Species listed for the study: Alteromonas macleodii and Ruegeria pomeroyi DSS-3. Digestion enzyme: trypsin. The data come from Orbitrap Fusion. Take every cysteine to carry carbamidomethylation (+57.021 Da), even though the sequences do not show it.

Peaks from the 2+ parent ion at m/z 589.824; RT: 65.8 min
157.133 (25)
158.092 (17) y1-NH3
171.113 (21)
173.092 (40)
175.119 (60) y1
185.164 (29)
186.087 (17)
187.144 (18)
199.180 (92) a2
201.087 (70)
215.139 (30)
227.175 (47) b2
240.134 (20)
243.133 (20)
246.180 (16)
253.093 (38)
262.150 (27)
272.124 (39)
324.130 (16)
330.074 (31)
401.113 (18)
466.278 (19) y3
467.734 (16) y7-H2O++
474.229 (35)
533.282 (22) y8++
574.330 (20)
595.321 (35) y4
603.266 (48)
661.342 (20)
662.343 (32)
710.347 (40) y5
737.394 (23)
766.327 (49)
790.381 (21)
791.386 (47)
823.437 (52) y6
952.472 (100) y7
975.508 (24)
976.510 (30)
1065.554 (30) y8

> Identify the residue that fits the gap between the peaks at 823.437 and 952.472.
gap=129.035; residue=glutamate (E); residue mass=129.043

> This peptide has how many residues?
9 residues in total.

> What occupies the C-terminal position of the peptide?
R = arginine.

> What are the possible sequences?
ILELDEKYR, 99%

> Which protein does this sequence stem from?
Ribosomal RNA large subunit methyltransferase E (rlmE, Q5LSB0, Ruegeria pomeroyi), residues 56 to 64.

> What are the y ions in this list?
y1, y3, y4, y5, y6, y7 and y8.

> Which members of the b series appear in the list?
b2.